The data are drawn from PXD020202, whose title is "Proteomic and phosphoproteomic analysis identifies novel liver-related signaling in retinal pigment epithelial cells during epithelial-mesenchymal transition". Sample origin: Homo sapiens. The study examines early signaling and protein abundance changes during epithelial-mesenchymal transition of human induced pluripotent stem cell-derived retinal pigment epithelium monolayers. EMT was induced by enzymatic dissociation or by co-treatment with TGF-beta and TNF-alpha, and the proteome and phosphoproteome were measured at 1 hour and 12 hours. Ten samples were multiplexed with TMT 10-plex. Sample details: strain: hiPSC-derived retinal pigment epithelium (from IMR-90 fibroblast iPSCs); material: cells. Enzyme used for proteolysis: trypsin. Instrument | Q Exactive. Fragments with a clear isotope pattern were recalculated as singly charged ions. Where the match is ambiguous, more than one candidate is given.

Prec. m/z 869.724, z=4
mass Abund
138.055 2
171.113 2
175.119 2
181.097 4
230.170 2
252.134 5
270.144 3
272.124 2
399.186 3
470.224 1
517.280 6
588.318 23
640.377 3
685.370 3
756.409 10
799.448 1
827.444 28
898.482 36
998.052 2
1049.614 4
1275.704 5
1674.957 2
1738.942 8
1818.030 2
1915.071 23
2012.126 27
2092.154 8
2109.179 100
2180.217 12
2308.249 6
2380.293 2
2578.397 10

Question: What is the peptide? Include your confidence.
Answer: (tmt)-ESAAPAAAPTAEAPPPSVVTRPEPQALPSPAIR
P(correct): 99%

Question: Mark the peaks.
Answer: 2109.179 (y20+); 898.482 (b8+); 827.444 (b7+); 2012.126 (y19+); 588.318 (b4+); 1915.071 (y18+); 2180.217 (y21+); 2578.397 (y25+); 756.409 (b6+); 2092.154 (y20-NH3+); 517.280 (b3+); 1275.704 (y12+); 252.134 (int(APT-H2O)); 1049.614 (y10+); 640.377 (y6+); 399.186 (int(PTAE)); 685.370 (b5+); 270.144 (int(APT)); 998.052 (y19-NH3++); 175.119 (y1+); 2380.293 (y23+); 1818.030 (y17+); 272.124 (int(AEA)); 230.170 (whole tag); 470.224 (int(PTAEA)); 799.448 (a7+)